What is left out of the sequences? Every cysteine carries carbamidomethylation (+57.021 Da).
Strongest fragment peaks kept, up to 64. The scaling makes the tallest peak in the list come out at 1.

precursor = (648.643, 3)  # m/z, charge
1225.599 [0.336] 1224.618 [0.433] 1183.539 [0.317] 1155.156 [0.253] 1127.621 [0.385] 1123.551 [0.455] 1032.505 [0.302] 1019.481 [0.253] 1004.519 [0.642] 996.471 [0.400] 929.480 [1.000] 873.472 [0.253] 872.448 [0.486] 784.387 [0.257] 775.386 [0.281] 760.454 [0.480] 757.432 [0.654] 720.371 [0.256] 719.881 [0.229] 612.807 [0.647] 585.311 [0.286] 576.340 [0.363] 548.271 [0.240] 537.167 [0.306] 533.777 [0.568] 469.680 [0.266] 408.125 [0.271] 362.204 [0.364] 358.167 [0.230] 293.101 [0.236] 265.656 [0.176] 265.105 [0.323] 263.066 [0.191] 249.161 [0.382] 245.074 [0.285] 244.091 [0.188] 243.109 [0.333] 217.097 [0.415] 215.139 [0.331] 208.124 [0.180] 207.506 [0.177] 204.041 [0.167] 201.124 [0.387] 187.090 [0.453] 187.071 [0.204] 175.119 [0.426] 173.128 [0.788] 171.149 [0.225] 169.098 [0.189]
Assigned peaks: 175.119 -> y1, 533.777 -> y11++, 612.807 -> y13++, 719.881 -> y15++, 757.432 -> y8, 775.386 -> y16-H2O++, 784.387 -> y16++, 872.448 -> y9, 929.480 -> y10, 1123.551 -> y12, 1224.618 -> y13
Assignment: FNDETITGHGN(+0.98)GNGGALLR
Estimated confidence: very strong
Alternative assignments: none
Modified residues: deamidation on N11
Source protein: Protein BIM1 (BIM1, P40013)
Location: 245-263
Protein's organism: Saccharomyces cerevisiae
Measured neutral mass: 1942.907 Da
Order not fixed by the main ion series: F1-D3, T5-I6, G12-L18

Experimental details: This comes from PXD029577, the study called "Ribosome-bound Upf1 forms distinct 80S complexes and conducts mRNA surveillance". Species: Saccharomyces cerevisiae. Recorded for this sample: method: Orbitrap Fusion Lumos, C-terminal FLAG tag dataset. Enzymatic digestion was performed using trypsin.